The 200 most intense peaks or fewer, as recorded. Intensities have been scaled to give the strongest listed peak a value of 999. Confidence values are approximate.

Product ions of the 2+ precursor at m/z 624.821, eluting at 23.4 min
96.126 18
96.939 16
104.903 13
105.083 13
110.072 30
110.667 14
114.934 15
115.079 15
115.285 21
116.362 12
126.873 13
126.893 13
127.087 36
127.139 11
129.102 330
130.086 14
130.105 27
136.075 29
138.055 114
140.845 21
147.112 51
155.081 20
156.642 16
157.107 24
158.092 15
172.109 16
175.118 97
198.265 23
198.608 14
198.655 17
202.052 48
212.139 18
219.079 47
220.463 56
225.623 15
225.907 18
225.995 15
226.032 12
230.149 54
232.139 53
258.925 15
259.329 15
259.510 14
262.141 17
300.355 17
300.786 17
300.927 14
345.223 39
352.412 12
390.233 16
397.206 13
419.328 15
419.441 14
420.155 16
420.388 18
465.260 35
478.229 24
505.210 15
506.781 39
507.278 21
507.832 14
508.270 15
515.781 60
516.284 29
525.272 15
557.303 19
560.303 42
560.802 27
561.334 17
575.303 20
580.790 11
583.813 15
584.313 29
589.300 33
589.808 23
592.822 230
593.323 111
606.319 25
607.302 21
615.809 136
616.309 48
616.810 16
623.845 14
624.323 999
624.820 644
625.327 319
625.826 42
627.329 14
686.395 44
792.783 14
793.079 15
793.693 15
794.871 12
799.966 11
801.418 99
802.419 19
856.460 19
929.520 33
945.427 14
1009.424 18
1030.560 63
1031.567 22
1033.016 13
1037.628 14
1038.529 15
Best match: AM[Oxidation]TKDNNLLGR
Probability: 99%
PTMs: oxidation on M2
Formula: C50H89N17O18S
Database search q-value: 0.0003
Neutral mass: 1247.627 Da
Residues the ladder does not order: N6-L8
Annotation: y1 (175.118) | y2 (232.139) | y3 (345.223) | y6 (686.395) | y7 (801.418) | y8 (929.520) | y8++ (465.260) | y9 (1030.560) | y9++ (515.781) | y10++ (589.300) | b2 (219.079) | y1-H2O (157.107) | y1-NH3 (158.092) | y9-H2O++ (506.781) | y10-CH4SO++ (557.303) | y10-NH3++ (580.790) | b2-CH4SO (155.081) | p-CH4SO++ (592.822) | p-H2O++ (615.809) | p++ (624.820) | y9-H2O++ iso1 (507.278) | y9++ iso1 (516.284) | p-CH4SO++ iso1 (593.323) | p-H2O++ iso1 (616.309) | p-H2O++ iso2 (616.810) | p++ iso1 (625.327) | p++ iso2 (625.826) | y7 iso1 (802.419) | y9 iso1 (1031.567)

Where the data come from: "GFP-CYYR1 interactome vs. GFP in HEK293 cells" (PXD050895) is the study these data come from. Sample species: Homo sapiens. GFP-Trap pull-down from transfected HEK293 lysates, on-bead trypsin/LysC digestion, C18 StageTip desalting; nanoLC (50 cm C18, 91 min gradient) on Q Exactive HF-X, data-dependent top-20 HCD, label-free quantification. Experimental condition: strain: HEK293; material: cell lysate; extract: GFP-Trap affinity pull-down. Digest: trypsin. Which instrument and fragmentation? Q Exactive HF-X and HCD.